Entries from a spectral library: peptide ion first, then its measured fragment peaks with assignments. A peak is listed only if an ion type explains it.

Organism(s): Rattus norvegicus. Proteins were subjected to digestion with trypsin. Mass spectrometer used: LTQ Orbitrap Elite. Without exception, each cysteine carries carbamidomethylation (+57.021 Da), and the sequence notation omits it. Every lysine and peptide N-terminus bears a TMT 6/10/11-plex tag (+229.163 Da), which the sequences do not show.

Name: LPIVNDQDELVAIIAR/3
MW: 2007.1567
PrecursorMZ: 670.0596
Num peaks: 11
175.119 33 y1
230.170 25 cleaved tag
343.254 90 b1
440.309 19 b2
543.360 68 y5
553.392 100 b3
642.431 71 y6
652.460 69 b4
755.523 28 y7
766.510 26 b5
999.598 35 y9
How sure: 0.99

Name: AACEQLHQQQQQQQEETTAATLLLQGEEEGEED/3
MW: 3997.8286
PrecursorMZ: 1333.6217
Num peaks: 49
101.071 15 immonium Q
102.055 30 immonium E
134.045 15 y1
159.077 18 internal GE-28
187.071 71 internal GE
199.181 13 internal LL-28
227.176 13 internal LL
230.170 26 cleaved tag
241.082 52 internal EE-18
242.150 17 internal QL
245.077 34 y2-18
257.125 21 internal QQ
259.092 46 internal EE
263.088 15 y2
298.104 61 internal GEE-18
301.209 16 b1
315.130 29 internal QGE
316.114 62 internal GEE
372.246 15 b2
444.174 16 internal QGEE
532.279 13 b3
578.194 21 y5
584.292 22 b8^2
648.328 13 b9^2
661.321 28 b4
712.352 29 b10^2
776.380 50 b11^2
789.376 58 b5
840.411 50 b12^2
902.461 100 b6
904.440 74 b13^2
968.471 50 b14^2
1011.519 20 a7
1024.475 23 b15-17^2
1032.991 67 b15^2
1039.520 98 b7
1097.512 52 b16^2
1139.033 28 b17-18^2
1148.040 27 b17^2
1167.580 49 b8
1190.054 42 b18-17^2
1225.078 28 b19-18^2
1225.571 47 b19-17^2
1269.599 38 b20^2
1295.640 38 b9
1311.618 57 b21-17^2
1423.698 32 b10
1551.762 30 b11
1679.810 20 b12
How sure: 0.99